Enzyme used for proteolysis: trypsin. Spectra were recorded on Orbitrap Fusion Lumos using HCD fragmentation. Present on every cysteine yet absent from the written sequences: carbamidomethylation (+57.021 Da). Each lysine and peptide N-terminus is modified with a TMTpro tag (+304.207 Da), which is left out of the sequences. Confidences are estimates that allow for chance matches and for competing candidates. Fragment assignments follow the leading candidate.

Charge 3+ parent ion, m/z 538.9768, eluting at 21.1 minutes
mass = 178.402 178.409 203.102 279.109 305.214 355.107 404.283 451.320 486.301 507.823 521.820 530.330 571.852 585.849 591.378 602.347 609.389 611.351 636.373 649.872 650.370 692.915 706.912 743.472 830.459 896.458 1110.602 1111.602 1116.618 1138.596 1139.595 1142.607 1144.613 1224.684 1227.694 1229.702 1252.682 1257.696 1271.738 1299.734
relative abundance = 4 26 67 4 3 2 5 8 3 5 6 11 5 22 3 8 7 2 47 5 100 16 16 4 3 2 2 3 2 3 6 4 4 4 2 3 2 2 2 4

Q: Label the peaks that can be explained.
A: 203.102 [y2 +PS] | 404.283 [b1 +V] | 486.301 [b6++] | 521.820 [b7++ +A] | 585.849 [b8++ +Q] | 1299.734 [b9 +E] | 650.370 [b9++] | 706.912 [b10++ +L] | 743.472 [b4-NH3] | 1271.738 [a9] | 305.214 [intact tag]

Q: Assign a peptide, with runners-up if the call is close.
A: {"VLSRPNAQELPS": "99%"}